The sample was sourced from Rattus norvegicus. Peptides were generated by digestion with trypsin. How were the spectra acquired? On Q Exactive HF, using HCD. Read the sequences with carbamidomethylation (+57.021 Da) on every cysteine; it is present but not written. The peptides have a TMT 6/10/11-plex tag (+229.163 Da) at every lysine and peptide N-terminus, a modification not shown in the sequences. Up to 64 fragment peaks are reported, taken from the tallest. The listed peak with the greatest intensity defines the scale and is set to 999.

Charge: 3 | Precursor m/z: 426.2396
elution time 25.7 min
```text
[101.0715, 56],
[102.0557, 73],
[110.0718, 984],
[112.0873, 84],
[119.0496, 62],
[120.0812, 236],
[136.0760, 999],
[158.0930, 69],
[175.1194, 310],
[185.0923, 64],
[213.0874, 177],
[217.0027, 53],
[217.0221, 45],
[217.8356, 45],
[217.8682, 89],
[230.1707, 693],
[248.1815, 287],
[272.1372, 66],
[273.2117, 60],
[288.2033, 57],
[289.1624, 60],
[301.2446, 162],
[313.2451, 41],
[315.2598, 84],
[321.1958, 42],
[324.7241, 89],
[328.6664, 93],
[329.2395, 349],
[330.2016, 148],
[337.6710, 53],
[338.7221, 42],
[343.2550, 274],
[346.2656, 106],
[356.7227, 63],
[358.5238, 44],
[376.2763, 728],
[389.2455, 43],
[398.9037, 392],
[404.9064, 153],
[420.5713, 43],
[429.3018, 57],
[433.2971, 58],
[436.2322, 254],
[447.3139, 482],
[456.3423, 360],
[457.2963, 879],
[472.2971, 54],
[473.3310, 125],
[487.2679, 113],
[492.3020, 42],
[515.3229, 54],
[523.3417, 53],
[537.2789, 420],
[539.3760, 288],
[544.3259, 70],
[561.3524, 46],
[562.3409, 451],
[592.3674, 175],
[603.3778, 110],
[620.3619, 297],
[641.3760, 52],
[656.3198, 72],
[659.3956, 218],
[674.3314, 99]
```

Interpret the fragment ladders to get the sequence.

The precursor ion at m/z 426.2396 carries charge 3+, so its neutral mass is 1275.697 Da.

y ions, from the C-terminus, starting at water plus a proton (19.018):
y1 175.1194: +156.1016 = R
y2 289.1624: +114.0430 = N
y3 436.2322: +147.0698 = F
y4 537.2789: +101.0467 = T
y5 674.3314: +137.0525 = H
The whole peptide (MH+) lies 602.37 above the last y ion, matching a stretch of undetermined residues

For the b series, read from the N-terminus and start from a proton (1.007):
b1 343.2550: +342.2477 = L/I with the terminal +229.16
b2 456.3423: +113.0873 = L/I
b3 603.3778: +147.0355 = M(+15.99)

Peptide match LLM(+15.99)HTFNR; calc. mass 1275.696 Da. The steps do not tell L from I, so the letters chosen there are not shown by the ladders.

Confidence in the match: 99%
Peak annotations:
110.0718 → immonium H
112.0873 → immonium R-17
120.0812 → immonium F
158.0930 → y1-17
175.1194 → y1
230.1707 → whole tag
272.1372 → y2-17
289.1624 → y2
315.2598 → a1
328.6664 → y5-18(2+)
337.6710 → y5(2+)
343.2550 → b1
404.9064 → precursor-64(3+)
420.5713 → precursor-17(3+)
436.2322 → y3
456.3423 → b2
537.2789 → y4
539.3760 → b3-64
603.3778 → b3
656.3198 → y5-18
674.3314 → y5